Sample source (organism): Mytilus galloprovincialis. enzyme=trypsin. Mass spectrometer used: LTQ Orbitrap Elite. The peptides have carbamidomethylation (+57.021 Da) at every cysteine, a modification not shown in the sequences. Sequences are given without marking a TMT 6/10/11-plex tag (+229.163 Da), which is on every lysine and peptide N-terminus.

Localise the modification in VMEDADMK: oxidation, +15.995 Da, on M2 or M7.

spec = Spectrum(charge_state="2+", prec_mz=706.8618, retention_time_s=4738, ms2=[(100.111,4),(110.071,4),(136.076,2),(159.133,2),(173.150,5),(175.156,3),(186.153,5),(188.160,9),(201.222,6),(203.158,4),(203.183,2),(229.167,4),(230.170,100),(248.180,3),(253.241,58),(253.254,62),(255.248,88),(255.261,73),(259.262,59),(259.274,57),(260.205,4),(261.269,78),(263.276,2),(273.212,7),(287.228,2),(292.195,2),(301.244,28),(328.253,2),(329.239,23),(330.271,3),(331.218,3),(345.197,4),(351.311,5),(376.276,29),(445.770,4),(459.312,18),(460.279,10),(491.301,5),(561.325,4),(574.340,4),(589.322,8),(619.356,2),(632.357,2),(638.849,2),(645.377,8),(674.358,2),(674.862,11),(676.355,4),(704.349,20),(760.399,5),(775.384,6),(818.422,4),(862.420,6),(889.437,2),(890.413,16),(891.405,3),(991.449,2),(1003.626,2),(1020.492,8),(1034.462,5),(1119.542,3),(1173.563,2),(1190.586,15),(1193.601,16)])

The modification must be on M7, not on M2, to fit b2 at 460.279, b4 at 704.349 and b6 at 890.413. The modification is placed on M7, which gives VMEDADM(ox)K.

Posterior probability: 99%
Assigned peaks:
m/z 230.170: intact tag
m/z 376.276: y1
m/z 301.244: a1
m/z 329.239: b1
m/z 704.349: b4
m/z 459.312: y2-CH4SO
m/z 890.413: b6
m/z 674.862: p-CH4SO++
m/z 460.279: b2
m/z 1020.492: y7-CH4SO
m/z 589.322: b3
m/z 645.377: y4-CH4SO
m/z 775.384: b5
m/z 862.420: a6
m/z 760.399: y5-CH4SO
m/z 676.355: a4
m/z 561.325: a3
m/z 574.340: y3-CH4SO